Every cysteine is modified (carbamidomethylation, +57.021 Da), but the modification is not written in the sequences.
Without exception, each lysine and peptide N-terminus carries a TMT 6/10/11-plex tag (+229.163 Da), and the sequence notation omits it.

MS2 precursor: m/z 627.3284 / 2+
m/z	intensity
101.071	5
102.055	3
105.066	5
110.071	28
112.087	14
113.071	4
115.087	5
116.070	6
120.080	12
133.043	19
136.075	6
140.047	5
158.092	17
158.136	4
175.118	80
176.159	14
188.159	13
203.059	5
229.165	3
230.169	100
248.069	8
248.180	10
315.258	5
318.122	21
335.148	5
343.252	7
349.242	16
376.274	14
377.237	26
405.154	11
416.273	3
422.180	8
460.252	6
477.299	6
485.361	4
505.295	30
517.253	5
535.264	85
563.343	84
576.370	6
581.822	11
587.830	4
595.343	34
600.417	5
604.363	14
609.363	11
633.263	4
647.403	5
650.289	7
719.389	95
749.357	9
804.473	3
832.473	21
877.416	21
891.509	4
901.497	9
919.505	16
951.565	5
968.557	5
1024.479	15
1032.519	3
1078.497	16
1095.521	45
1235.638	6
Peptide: FQVDLSCR
Conf.: 0.99
Competing matches: none
Modifications: only the fixed ones
Chemical formula: C51[13C]4H89N14[15N]O16S
Explained intensity: 63%
Protein match: Suppressor of Ty 6 homolog (NEMVEDRAFT_v1g192816, A7SRR7)
Position in protein: 1123-1130
Species: Nematostella vectensis
Measured neutral mass: 1252.642 Da
Fragment ions:
101.071 → imm. Q
112.087 → imm. R-NH3
120.080 → imm. F
133.043 → imm. C(cam)
158.092 → y1-NH3
175.118 → y1
230.169 → whole tag
248.069 → internal SC
318.122 → y2-NH3
335.148 → y2
349.242 → a1
377.237 → b1
405.154 → y3-NH3
422.180 → y3
477.299 → a2
505.295 → b2
517.253 → y4-H2O
535.264 → y4
576.370 → a3
604.363 → b3
633.263 → y5-NH3
650.289 → y5
719.389 → b4
749.357 → y6
804.473 → a5
832.473 → b5
877.416 → y7
891.509 → a6
901.497 → b6-H2O
919.505 → b6

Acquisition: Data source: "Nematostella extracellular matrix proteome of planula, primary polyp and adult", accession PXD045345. Organism: Nematostella vectensis. Experimental condition: material: decellularized mesoglea (extracellular matrix). The peptides come from proteins digested with trypsin. Mass spectrometer: Q Exactive.